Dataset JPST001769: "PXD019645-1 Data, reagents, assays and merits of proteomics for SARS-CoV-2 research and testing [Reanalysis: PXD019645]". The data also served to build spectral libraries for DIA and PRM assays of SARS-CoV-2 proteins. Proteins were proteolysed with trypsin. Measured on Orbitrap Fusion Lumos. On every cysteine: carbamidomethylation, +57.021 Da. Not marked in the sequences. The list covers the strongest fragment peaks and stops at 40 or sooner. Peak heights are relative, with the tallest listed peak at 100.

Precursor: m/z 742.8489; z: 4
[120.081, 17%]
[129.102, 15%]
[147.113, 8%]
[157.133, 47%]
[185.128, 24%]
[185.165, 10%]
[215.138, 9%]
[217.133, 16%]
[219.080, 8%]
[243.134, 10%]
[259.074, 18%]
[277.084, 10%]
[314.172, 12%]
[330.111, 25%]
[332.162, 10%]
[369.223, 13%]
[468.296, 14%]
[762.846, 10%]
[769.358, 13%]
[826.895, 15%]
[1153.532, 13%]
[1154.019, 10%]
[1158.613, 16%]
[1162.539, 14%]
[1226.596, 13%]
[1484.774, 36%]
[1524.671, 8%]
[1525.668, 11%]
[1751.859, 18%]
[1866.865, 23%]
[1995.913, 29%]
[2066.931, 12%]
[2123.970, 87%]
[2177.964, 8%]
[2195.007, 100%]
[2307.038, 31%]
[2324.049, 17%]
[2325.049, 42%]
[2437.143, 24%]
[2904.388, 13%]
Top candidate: ALEM[+15.9949]AIEAGAEDVKETEDEEERNVFK, probability 0.99
Mods: oxidation on M4
Molecular formula: C124H198N32O50S
Error: +0.3 ppm
Intensity explained: 80%
Bond coverage: 13 of 25
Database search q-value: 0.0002
Observed mass: 2967.366 Da
Residues the ladder does not order: A1-L2, M4-A5, E15-F25
Peak annotations: 2195.01 = y19 | 2123.97 = y18 | 157.13 = a2 | 2325.05 = y20 iso1 | 2307.04 = y20-NH3 | 1995.91 = y16 | 185.13 = b2 | 2437.14 = y21 | 1866.87 = y15 | 1751.86 = y14 | 259.07 = int EM[+15.9949]-H2O | 2324.05 = y20 | 120.08 = immonium F | 129.10 = y1-H2O | 826.90 = y13 2+ | 1162.54 = y20 2+ | 1153.53 = y20-H2O 2+ | 2066.93 = y17 | 314.17 = b3 | 1525.67 = y12 iso1 | 762.85 = y12 2+ | 332.16 = int M[+15.9949]AI | 277.08 = int EM[+15.9949] | 1154.02 = y20-NH3 2+ | 243.13 = int LE | 215.14 = int LE-CO | 219.08 = int M[+15.9949]A | 147.11 = y1 | 2177.96 = y19-NH3 | 1524.67 = y12